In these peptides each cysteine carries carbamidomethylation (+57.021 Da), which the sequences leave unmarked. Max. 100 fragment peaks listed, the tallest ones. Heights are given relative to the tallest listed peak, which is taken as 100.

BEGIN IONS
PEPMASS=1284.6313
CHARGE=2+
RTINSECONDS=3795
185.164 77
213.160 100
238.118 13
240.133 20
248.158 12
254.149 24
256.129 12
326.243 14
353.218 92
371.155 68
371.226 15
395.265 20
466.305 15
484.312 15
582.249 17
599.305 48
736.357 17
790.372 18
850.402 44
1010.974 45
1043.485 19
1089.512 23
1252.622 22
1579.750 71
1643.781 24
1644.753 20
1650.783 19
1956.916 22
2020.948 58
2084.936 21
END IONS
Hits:
#1 VIISAPSADAPM[Oxidation]FVM[Oxidation]GVNHTSYTK [probable, 90%]
Mods: oxidation on M12 and oxidation on M15; Molecular formula: C113H178N28O36S2; Mass error: +3.1 ppm; Intensity explained: 68%; Precursor neutral mass: 2567.248 Da; Order not shown by the fragments: V1-I2, S4-A5, P6-A10, P11-F13, V14-V17, T20-Y22, T23-K24
Peak assignments: b2 at 213.16; a2 at 185.16; y14-CH4SO at 1579.75; internal PSAD at 371.16; y19-CH4SO at 2020.95; y5 at 599.31; y7 at 850.40; y14 at 1643.78; y11 at 1252.62; y19 at 2084.94; b4-H2O at 395.27; y15-CH4SO at 1650.78; y6 at 736.36; b5-H2O at 466.31; b5 at 484.31; b3 at 326.24; internal SAP-H2O at 238.12; y2 at 248.16; internal SAP at 256.13

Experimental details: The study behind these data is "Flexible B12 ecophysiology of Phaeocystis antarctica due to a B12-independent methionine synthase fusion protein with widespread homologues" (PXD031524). Sample: Phaeocystis antarctica. The digestion used trypsin. The experiment used Q Exactive as its mass spectrometer.